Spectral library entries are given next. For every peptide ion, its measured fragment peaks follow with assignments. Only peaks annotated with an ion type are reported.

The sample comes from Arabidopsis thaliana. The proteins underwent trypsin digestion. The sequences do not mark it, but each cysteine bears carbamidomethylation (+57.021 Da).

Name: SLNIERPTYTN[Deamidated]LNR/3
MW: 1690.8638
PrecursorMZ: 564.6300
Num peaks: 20
173.128 529 a2
175.119 97 y1
200.139 52 internal LN-CO
201.123 149 b2
228.132 20 internal LN
229.118 19 internal N[Deamidated]L
315.166 39 b3
357.177 23 internal NIE
402.246 166 y3
517.273 60 y4
568.296 78 y9 2+
618.319 39 y5
623.811 22 y10-H2O 2+
632.818 240 y10 2+
689.360 258 y11 2+
737.377 39 y12-H2O 2+
737.870 146 y12-NH3 2+
746.381 999 y12 2+
781.384 20 y6
979.482 61 y8
Posterior probability: 95%

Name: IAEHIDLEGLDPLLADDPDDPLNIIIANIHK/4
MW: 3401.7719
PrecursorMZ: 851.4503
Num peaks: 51
171.112 65 internal GL
183.148 335 internal PL-CO
185.091 87 internal DP-CO
185.128 72 b2
211.143 291 internal PL
213.086 121 internal DP
266.160 109 y2-H2O
284.171 277 y2
286.139 101 internal GLD
324.228 115 internal PLL
325.186 156 internal PLN
326.172 118 internal LDP
328.113 437 internal DDP
415.182 134 internal DLEG
423.235 80 a4
438.271 89 internal PLNI
439.256 63 internal LDPL
443.140 136 internal DDPD
451.230 185 b4
510.289 90 internal PLLAD
511.297 168 y4
538.251 68 internal PDDPL
564.314 255 b5
582.335 414 y5
594.800 84 b11-H2O 2+
603.802 214 b11 2+
623.386 134 y11 2+
625.317 153 internal PLLADD
679.340 299 b6
695.419 505 y6
778.424 69 y14-NH3 2+
786.940 476 y14 2+
792.424 261 b7
808.503 597 y7
844.451 138 y15 2+
893.451 104 y16-NH3 2+
901.966 112 y16 2+
921.468 264 b8
937.487 210 y17 2+
978.486 456 b9
994.028 108 y18 2+
994.528 165 y18 2+ M+1
1035.630 270 y9
1063.570 85 a10
1091.569 234 b10
1188.586 141 b11-H2O
1206.598 999 b11
1245.767 495 y11
1360.783 87 y12
1416.736 137 b13
1572.868 97 y14
Posterior probability: 99%

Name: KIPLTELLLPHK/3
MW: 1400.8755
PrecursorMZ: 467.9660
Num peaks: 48
147.112 64 y1
183.149 262 internal IP-CO
199.180 62 internal LL-CO
207.124 40 internal PH-CO
211.144 194 internal IP
215.139 31 internal LT
224.175 44 b2-H2O
225.159 44 b2-NH3
227.175 38 internal LL
231.097 37 internal TE
235.119 269 internal PH
242.186 89 b2
247.657 32 y4 2+
266.161 94 y2-H2O
284.171 231 y2
294.181 52 internal PLT-H2O
312.191 120 internal PLT
332.705 52 b6-H2O 2+
344.180 36 internal LTE
348.202 32 internal LPH
360.741 46 y6 2+
363.213 136 y3-H2O
381.224 999 y3
435.295 32 b4-NH3
441.234 219 internal PLTE
452.323 85 b4
476.297 60 y4-H2O
494.308 332 y4
535.360 92 b5-H2O
553.371 51 b5
554.318 145 internal PLTEL
571.850 116 y10-H2O 2+
580.855 438 y10 2+
607.392 413 y5
637.396 50 y11 2+
654.417 87 a6
664.401 36 b6-H2O
665.389 80 b6-NH3
667.402 104 internal PLTELL
682.412 303 b6
720.475 244 y6
767.504 55 a7
778.472 35 b7-NH3
795.496 155 b7
849.519 117 y7
908.579 81 b8
950.563 244 y8
1063.646 54 y9
Posterior probability: 99%

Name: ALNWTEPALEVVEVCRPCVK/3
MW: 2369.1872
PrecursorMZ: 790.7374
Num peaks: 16
157.134 332 a2
159.093 151 imm W
185.129 319 b2
229.156 201 y2-NH3
299.173 318 b3
819.401 193 y6
828.439 999 y14 2+
892.965 359 y15 2+
943.486 894 y16 2+
1036.523 378 y17 2+
1047.522 268 y8
1093.548 194 y18 2+
1146.582 309 y9
1245.654 270 y10
1374.692 199 y11
1655.870 201 y14
Posterior probability: 99%